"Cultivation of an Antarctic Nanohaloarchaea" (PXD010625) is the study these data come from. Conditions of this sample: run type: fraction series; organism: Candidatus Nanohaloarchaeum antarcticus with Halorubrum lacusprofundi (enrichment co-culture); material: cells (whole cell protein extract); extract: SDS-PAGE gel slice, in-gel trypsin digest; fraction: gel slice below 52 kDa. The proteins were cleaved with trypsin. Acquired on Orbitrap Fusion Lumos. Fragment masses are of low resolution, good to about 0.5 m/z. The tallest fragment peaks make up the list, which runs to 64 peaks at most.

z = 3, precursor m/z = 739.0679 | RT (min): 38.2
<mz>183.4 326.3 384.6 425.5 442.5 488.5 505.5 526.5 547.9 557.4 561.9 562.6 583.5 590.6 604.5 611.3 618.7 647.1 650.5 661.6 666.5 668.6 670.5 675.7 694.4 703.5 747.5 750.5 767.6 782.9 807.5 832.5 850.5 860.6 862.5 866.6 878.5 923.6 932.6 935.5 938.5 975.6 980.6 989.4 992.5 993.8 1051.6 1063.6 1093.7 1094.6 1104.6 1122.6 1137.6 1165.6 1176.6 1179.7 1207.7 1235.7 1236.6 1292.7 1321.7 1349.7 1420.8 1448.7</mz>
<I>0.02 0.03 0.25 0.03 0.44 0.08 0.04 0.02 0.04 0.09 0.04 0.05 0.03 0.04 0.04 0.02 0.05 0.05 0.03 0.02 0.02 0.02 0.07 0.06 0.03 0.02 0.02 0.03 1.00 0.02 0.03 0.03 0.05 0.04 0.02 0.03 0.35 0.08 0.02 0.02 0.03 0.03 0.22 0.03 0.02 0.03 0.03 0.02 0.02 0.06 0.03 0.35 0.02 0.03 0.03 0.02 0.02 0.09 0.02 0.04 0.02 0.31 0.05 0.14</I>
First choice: ALAQEHDLPFLGGVPLDPAVR
Probability correct: 99%
Monoisotopic mass: 2214.1797 Da; Error: +1.0 ppm; Matched intensity: 75%; Stretches of unproven order: A1-H6, D7-L8, P18-R21
Fragment matches: 384.6: y7(2+); 442.5: y4; 557.4: y5; 561.9: b10(2+); 647.1: b12(2+); 650.5: b6; 670.5: y6; 750.5: y7-NH3; 767.6: y7; 850.5: a8; 860.6: b8-H2O; 866.6: y8; 878.5: b8; 923.6: y9; 975.6: b9; 980.6: y10 or y18(2+); 1093.7: y11; 1104.6: b10-H2O; 1122.6: b10; 1235.7: b11; 1236.6: b11+i; 1292.7: b12; 1349.7: b13; 1448.7: b14